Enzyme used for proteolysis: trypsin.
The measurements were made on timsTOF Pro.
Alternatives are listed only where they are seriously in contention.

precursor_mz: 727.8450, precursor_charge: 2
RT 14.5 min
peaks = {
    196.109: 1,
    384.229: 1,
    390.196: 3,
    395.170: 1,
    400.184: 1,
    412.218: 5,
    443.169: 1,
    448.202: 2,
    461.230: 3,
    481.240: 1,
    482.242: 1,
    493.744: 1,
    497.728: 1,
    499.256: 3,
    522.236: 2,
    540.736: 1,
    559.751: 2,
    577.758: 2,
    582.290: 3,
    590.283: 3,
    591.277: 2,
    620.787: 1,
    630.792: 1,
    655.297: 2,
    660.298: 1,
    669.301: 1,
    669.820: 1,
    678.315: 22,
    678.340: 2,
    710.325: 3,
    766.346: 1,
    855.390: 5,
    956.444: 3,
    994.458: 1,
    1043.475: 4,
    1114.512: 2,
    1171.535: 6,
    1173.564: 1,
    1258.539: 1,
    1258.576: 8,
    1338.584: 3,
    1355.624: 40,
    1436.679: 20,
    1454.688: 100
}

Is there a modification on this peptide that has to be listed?
None.

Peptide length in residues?
It has 15 residues.

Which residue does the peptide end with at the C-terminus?
K (lysine).

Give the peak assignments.
390.196 = y3 | 395.170 = int(GAHE) | 400.184 = int(PSGAS) | 412.218 = b5 | 461.230 = y4 | 481.240 = b6-18 | 497.728 = b11(2+) | 499.256 = b6 | 522.236 = y10(2+) | 577.758 = y12-17(2+) | 582.290 = b7-18 | 590.283 = y5 | 620.787 = y13-18(2+) | 669.301 = y14-18(2+) | 678.315 = y14(2+) | 710.325 = y6-17 | 855.390 = y8 | 956.444 = y9 | 994.458 = b11 | 1043.475 = y10 | 1114.512 = y11 | 1171.535 = y12 | 1258.576 = y13 | 1338.584 = y14-17 | 1355.624 = y14 | 1454.688 = p

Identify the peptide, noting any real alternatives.
VPSGASTGAHEANEK, probability 0.99

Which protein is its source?
Enolase (eno, B8GW68), residues 37 to 51.

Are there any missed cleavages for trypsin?
None present.

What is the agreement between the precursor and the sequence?
The computed m/z is 727.8471; the error is therefore -2.9 ppm.